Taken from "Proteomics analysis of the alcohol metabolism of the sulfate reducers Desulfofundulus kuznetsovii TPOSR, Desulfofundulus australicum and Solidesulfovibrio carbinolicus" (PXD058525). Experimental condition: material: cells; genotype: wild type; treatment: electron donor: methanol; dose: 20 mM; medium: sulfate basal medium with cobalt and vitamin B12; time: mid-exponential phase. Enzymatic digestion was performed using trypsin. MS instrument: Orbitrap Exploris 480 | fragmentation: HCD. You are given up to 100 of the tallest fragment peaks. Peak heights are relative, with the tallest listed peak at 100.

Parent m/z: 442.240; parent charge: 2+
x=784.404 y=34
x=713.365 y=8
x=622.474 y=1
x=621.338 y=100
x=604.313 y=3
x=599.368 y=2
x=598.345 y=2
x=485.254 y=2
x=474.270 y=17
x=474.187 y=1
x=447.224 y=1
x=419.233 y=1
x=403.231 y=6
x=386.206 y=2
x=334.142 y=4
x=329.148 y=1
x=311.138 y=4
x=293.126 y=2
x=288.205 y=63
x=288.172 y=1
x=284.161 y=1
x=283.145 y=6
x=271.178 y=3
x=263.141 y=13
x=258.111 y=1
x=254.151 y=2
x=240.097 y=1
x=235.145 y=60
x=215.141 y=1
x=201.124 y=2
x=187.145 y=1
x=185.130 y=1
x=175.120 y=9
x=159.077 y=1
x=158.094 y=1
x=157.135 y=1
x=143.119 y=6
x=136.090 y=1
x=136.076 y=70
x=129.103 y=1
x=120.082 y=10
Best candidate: VYFADLR (prob. 99%)
Mods: none
Bonds covered: 6 of 6
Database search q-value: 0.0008
Stretches of unproven order: none
Fragment ions: Imm-F 120.082, Imm-Y 136.076, y1-NH3 158.094, y1 175.120, a2 235.145, b2 263.141, y2-NH3 271.178, int YF-CO 283.145, y2 288.205, int YF 311.138, int FAD 334.142, y3-NH3 386.206, y3 403.231, int FADL 447.224, y4 474.270, y5-NH3 604.313, y5 621.338, y6 784.404